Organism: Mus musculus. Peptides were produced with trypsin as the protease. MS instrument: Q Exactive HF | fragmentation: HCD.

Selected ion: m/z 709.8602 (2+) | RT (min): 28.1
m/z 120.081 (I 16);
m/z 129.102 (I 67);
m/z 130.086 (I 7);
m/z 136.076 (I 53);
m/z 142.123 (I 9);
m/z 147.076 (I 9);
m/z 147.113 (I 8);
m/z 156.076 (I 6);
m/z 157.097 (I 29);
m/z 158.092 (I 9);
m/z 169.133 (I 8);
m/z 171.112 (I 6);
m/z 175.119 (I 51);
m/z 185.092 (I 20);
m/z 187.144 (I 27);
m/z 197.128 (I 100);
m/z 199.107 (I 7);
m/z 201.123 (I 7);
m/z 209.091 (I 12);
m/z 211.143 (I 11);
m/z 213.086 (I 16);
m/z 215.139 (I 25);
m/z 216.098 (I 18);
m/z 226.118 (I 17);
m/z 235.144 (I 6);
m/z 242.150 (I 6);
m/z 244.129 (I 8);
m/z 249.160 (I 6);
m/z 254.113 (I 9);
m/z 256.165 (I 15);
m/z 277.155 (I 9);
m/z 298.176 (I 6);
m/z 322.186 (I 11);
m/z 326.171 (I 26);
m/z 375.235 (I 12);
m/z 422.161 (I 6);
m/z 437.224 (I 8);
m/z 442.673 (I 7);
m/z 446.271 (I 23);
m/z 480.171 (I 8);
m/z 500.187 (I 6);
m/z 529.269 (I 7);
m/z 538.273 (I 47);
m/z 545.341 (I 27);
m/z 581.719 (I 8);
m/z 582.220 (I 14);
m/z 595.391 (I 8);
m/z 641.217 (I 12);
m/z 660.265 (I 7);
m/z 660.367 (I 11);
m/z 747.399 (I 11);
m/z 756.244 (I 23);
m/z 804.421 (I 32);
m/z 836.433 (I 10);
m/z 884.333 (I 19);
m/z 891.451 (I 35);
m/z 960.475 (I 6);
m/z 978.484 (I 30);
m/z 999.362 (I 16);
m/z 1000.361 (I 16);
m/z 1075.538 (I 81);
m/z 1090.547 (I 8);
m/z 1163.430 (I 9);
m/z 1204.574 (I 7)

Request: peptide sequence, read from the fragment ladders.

The precursor ion at m/z 709.8602 carries charge 2+, so its neutral mass is 1417.706 Da.

Starting from water plus a proton (19.018), the y series reads from the C-terminus:
y1 175.119: +156.101 = R
y3 375.235: +200.116 = maybe L/I + S, or T + V; order not shown
y4 446.271: +71.036 = A
y5 545.341: +99.070 = V
y6 660.367: +115.026 = D
y7 747.399: +87.032 = S
y8 804.421: +57.022 = G
y9 891.451: +87.030 = S
y10 978.484: +87.033 = S
y11 1075.538: +97.054 = P
y12 1204.574: +129.036 = E
End of the y ladder to MH+: 214.14 = maybe L/I + T; order not shown

Partial sequence: [214.14]EPSSGSDVA[200.116]R.

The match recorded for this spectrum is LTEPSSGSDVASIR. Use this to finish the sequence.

214.14 Da is LT, whose residues add up to 214.132.
200.116 Da is SI, whose residues add up to 200.116.
Its calculated mass is 1417.705 Da, and the precursor gives 1417.706.

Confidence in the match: 0.99
Peak assignments: 175.119 = y1; 375.235 = y3; 446.271 = y4; 545.341 = y5; 660.367 = y6; 747.399 = y7; 804.421 = y8; 891.451 = y9; 978.484 = y10; 1075.538 = y11; 538.273 = y11++; 1204.574 = y12; 215.139 = b2; 158.092 = y1-NH3; 437.224 = y9-H2O++; 960.475 = y10-H2O; 529.269 = y11-H2O++; 197.128 = b2-H2O; 326.171 = b3-H2O; 187.144 = a2; 157.097 = int. PS-CO; 171.112 = int. VA; 185.092 = int. PS; 201.123 = int. SI